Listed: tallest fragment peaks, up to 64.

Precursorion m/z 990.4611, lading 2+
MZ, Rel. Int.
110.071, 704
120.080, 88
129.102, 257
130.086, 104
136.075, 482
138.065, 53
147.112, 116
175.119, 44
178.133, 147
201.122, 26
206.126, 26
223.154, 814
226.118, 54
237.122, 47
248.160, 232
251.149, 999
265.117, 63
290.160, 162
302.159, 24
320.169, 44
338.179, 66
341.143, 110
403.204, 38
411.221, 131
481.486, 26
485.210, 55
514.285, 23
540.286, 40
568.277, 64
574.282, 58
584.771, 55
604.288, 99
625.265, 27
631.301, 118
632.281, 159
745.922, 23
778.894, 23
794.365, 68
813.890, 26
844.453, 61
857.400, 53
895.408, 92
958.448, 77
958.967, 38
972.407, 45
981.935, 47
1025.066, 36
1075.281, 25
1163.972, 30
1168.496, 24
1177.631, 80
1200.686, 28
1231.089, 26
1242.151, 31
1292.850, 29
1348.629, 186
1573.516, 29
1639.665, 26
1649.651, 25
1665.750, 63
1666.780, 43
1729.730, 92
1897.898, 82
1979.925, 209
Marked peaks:
| m/z | ion |
|---|---|
| 110.07 | imm. H |
| 120.08 | imm. F |
| 129.10 | y1-H2O |
| 130.09 | y1-NH3 |
| 136.08 | imm. Y |
| 147.11 | y1 |
| 201.12 | int LS |
| 223.15 | a2 |
| 226.12 | int PQ |
| 237.12 | int TY-CO |
| 248.16 | y2 |
| 251.15 | b2 |
| 265.12 | int TY |
| 320.17 | b3-H2O |
| 338.18 | b3 |
| 341.14 | int PQD |
| 411.22 | y3 |
| 485.21 | b4 |
| 574.28 | y4 |
| 584.77 | b10-H2O++ |
| 604.29 | a5 |
| 631.30 | y5 |
| 632.28 | b5 |
| 794.37 | y6 |
| 857.40 | b7 |
| 895.41 | y7 |
| 972.41 | b8 |
| 981.94 | parent-NH3++ |
| 1348.63 | y11 |
| 1729.73 | y14 |
Candidate: HLSM[Oxidation]FPQDLTYGYYTK 99%
Formula: C92H130N20O27S | Monoisotopic mass: 1978.9135 Da | Precursor mass error: -3.0 ppm | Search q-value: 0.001

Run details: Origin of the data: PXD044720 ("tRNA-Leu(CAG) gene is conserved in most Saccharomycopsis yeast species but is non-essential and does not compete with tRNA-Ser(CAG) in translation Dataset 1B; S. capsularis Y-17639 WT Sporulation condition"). Species: Saccharomycopsis capsularis. Sample details: strain: Y-17639; genotype: wild type; material: cells; medium: YM agar; time: 24 days; condition: sporulation. Cleaved with trypsin. Instrument | Q Exactive. Where isotope peaks gave a fragment's charge, it was converted to its singly charged m/z.